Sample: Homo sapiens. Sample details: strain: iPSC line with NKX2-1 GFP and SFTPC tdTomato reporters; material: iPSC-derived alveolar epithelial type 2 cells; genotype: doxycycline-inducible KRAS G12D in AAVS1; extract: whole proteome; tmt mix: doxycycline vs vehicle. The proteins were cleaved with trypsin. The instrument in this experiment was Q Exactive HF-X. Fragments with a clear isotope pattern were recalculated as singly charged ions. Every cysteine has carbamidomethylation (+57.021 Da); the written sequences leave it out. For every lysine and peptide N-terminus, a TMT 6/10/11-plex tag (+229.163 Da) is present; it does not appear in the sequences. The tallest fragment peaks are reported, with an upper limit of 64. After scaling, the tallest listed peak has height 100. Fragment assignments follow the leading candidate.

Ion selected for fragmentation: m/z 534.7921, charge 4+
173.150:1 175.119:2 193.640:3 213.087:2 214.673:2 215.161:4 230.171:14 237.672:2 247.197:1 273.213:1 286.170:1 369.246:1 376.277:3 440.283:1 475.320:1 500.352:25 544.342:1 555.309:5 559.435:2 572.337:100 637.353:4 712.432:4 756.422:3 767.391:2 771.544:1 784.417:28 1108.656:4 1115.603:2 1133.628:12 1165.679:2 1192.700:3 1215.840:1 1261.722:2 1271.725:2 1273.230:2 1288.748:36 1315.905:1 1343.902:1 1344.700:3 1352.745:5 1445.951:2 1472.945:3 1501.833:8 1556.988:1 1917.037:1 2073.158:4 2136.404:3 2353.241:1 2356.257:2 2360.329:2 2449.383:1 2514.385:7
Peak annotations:
376.277 y1 +K
637.353 y3 +TC
1108.656 y5 +KN
1352.745 y7 +PM[Oxidation]
193.640 b1^2 +R
572.337 b3 +AD
784.417 b5 +PD
1288.748 y7-64
440.283 b2-17
555.309 b3-17
767.391 b5-17
544.342 a3
756.422 a5
213.087 int. DP
230.171 whole tag
ID: RADPDPM[Oxidation]KNTCK (confident)
Elemental formula: C81[13C]12H157N22[15N]3O27S2
Explained intensity: 65%
Backbone bonds with an ion: 6 of 11
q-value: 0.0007
Protein: Disintegrin and metalloproteinase domain-containing protein 17 (ADAM17, P78536)
Location: 215-226
Species: Homo sapiens
Order not shown by the fragments: A2-D3, P4-D5, P6-M7, K8-N9, T10-C11